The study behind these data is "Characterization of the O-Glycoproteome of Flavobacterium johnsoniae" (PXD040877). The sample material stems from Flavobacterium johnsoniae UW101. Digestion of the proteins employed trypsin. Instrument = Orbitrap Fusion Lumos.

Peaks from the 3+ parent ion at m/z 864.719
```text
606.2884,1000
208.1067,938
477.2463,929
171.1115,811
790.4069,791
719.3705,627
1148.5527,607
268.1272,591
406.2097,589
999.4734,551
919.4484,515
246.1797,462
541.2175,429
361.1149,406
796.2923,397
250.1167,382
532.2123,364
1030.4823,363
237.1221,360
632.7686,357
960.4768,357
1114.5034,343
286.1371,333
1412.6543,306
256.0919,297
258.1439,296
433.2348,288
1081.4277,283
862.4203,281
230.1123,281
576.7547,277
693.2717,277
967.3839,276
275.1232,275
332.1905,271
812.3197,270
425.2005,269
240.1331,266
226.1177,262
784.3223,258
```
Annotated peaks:
606.2884  y5
477.2463  y4
790.4069  y7
719.3705  y6
1148.5527  y10
268.1272  b2-H2O
406.2097  y3
919.4484  y8
246.1797  y2
541.2175  b8^2
361.1149  internal EAC[+57.0215]
532.2123  b8-H2O^2
1030.4823  y9-NH3
286.1371  b2
1412.6543  y12
258.1439  a2
1081.4277  b8
230.1123  internal TQ
693.2717  b5
967.3839  b7
275.1232  internal HH
812.3197  b6-H2O
Proposed peptide: [+42.0106]-DKYEDHHNVTYTQEAIEAC[+57.0215]VK
ID confidence: 90%
Modifications: acetylation on the N-terminus and carbamidomethylation on C19
Formula: C111H166N30O40S
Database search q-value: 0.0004
Species: Flavobacterium johnsoniae
Observed mass: 2591.135 Da
Order not fixed by the main ion series: D1-K2, Y3-D5, T10-Y11, T12-Q13, V20-K21